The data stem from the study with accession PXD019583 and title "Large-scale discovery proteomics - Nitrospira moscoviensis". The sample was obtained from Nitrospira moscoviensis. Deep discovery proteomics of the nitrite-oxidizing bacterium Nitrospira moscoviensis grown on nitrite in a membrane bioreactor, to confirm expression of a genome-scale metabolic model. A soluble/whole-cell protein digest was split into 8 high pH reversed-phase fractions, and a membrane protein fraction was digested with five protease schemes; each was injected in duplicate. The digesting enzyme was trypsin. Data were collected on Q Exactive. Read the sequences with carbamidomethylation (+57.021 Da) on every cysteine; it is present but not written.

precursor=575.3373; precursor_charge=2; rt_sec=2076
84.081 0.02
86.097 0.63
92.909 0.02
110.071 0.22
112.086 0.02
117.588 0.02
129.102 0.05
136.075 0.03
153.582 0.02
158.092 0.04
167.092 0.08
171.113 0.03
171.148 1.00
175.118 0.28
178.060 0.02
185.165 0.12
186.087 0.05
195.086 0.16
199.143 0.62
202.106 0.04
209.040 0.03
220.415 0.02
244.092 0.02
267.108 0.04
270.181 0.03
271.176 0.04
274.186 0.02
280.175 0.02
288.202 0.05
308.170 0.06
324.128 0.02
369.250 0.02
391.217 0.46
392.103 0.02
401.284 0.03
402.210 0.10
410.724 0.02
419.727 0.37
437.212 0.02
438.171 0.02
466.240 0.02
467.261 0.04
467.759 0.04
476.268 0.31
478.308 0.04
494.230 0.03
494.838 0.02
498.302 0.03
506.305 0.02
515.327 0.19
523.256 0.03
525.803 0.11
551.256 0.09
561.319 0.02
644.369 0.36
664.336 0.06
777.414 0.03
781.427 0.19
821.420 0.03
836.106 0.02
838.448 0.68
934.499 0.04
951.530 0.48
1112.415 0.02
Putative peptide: VVIGHENILR
Confidence in the match: 0.99
Alternative assignments: nothing close
Modifications: none
Calculated monoisotopic mass: 1148.6666 Da
Precursor mass error: -5.7 ppm
Intensity explained: 88%
Cleavages seen: 9 of 9
Protein: Acyl-[acyl-carrier-protein]--UDP-N-acetylglucosamine O-acyltransferase (lpxA, A0A0K2GG54)
Protein positions: 79-88
Taxon: Nitrospira moscoviensis
Order taken from the database: none
Matched peaks:
| m/z | ion |
|---|---|
| 175.118 | y1 |
| 288.202 | y2 |
| 401.284 | y3 |
| 515.327 | y4 |
| 644.369 | y5 |
| 781.427 | y6 |
| 391.217 | y6 2+ |
| 838.448 | y7 |
| 419.727 | y7 2+ |
| 951.530 | y8 |
| 476.268 | y8 2+ |
| 525.803 | y9 2+ |
| 199.143 | b2 |
| 369.250 | b4 |
| 506.305 | b5 |
| 158.092 | y1-NH3 |
| 271.176 | y2-NH3 |
| 498.302 | y4-NH3 |
| 821.420 | y7-NH3 |
| 410.724 | y7-H2O 2+ |
| 934.499 | y8-NH3 |
| 467.261 | y8-H2O 2+ |
| 467.759 | y8-NH3 2+ |
| 171.148 | a2 |
| 478.308 | a5 |
| 167.092 | internal GH-CO |
| 171.113 | internal IG |
| 195.086 | internal GH |
| 244.092 | internal EN |
| 267.108 | internal HE |
| 270.181 | internal VIG |
| 308.170 | internal IGH |
| 324.128 | internal GHE |
| 437.212 | internal IGHE |
| 438.171 | internal GHEN |
| 494.230 | internal HENI |
| 86.097 | L/I immonium |
| 110.071 | H immonium |
| 112.086 | R-NH3 immonium |